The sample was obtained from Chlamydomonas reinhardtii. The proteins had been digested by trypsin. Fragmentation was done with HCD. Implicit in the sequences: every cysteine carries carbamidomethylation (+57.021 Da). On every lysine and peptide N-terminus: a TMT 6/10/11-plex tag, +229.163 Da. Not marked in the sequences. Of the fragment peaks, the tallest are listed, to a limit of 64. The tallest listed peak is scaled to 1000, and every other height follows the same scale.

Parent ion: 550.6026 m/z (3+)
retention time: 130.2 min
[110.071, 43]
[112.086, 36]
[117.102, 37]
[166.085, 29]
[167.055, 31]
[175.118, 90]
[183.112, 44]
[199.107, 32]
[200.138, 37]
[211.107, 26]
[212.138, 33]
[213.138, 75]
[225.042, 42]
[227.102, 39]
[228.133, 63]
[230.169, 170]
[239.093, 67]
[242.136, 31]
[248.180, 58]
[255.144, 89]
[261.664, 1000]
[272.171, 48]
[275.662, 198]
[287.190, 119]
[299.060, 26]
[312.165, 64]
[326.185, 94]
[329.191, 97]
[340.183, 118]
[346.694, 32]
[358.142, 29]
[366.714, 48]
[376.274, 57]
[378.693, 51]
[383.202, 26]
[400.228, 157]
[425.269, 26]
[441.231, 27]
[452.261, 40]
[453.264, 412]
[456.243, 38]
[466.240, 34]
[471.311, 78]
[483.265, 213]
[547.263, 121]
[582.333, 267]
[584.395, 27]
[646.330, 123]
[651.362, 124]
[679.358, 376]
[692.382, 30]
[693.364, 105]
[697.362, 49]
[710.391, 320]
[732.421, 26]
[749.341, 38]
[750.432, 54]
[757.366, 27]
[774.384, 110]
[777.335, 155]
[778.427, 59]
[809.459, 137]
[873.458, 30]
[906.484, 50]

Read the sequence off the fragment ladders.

Charge 3+ and m/z 550.6026 put the neutral mass of the precursor at 1648.786 Da.

y ladder as read from the C-terminus, with water plus a proton (19.018) as the base:
y1 175.118: +156.100 = R
y2 272.171: +97.053 = P
y3 329.191: +57.020 = G
y4 400.228: +71.037 = A
y5 547.263: +147.035 = M(+15.99)
y6 646.330: +99.067 = V
y7 774.384: +128.054 = Q
y8 873.458: +99.074 = V
MH+ - last y ion: 776.34 = an unassigned stretch

b series, N-terminal residue first, counted from a proton (1.007):
b1 287.190: +286.183 = G with the terminal +229.16
b 777.335: +490.145 = an unassigned stretch

The steps fix G[490.145 Da]VQVM(ox)AGPR, where a mass stands for residues that they leave open.

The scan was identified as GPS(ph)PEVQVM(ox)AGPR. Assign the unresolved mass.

490.145 = PS(ph)PE (calculated 490.146)
The whole peptide comes to 1648.785 Da, against 1648.786 measured.

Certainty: 99%
Fragment assignments: 453.264: b3-98, 679.358: b5-98, 710.391: y7-64, 582.333: y6-64, 483.265: y5-64, 230.169: cleaved tag, 400.228: y4, 777.335: b5, 809.459: y8-64, 646.330: y6, 547.263: y5, 287.190: b1, 774.384: y7, 329.191: y3, 175.118: y1, 255.144: y2-17, 312.165: y3-17, 778.427: b6-98, 906.484: b7-98, 272.171: y2, 456.243: int EVQV, 749.341: a5, 112.086: imm(R-17), 873.458: y8, 757.366: y7-17, 383.202: y4-17